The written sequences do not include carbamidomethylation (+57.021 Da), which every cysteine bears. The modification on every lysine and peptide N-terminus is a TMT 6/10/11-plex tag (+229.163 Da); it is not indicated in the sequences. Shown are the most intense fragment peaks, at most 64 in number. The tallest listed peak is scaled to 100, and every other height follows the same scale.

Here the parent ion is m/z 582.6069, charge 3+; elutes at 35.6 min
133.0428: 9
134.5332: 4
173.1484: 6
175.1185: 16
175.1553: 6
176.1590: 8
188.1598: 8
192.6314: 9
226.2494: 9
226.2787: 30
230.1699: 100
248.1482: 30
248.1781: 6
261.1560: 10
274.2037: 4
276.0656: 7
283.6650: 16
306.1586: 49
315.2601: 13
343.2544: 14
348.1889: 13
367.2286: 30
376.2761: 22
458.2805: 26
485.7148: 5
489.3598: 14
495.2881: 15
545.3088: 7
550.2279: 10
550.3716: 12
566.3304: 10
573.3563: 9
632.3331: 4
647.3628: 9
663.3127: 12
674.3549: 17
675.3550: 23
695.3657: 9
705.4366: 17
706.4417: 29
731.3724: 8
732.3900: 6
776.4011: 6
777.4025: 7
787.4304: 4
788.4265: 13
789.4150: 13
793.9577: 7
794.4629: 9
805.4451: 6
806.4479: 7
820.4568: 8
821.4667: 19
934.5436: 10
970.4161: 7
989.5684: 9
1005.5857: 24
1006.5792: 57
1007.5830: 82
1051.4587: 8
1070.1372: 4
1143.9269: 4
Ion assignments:
175.1185 y1 +R
306.1586 y2 +M
550.2279 y4 +ED
663.3127 y5 +L
776.4011 y6 +L
1051.4587 y8 +CD
367.2286 b1 +H
495.2881 b2 +Q
248.1482 b2++
566.3304 b3 +A
283.6650 b3++
695.3657 b4 +E
348.1889 b4++
970.4161 b6 +CD
485.7148 b6++
133.0428 immonium C(cam)
230.1699 whole tag
Proposed peptides: {"HQAECDLLEDMR": "99%"}
Modifications: only the fixed ones | Calculated mass: 1744.8075 Da | Precursor error: -5.0 ppm | Share of listed intensity explained: 36% | Backbone bonds with an ion: 9 of 11 | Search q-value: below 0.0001 | Protein: F-BAR and double SH3 domains protein 2 (FCHSD2, O94868) | Position in protein: 29-40 | Organism: Homo sapiens | Neutral mass: 1744.799 Da | Stretches of unproven order: C5-D6, E9-D10

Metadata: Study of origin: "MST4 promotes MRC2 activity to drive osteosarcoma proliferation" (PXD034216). Species sampled: Homo sapiens. Conditions of this sample: strain: SaOS-2; material: osteosarcoma cells; tmt mix: MST4 overexpression and empty vector control, three replicates each. Proteolytic enzyme: trypsin. Fragmentation was carried out by HCD, with Orbitrap Fusion as the instrument.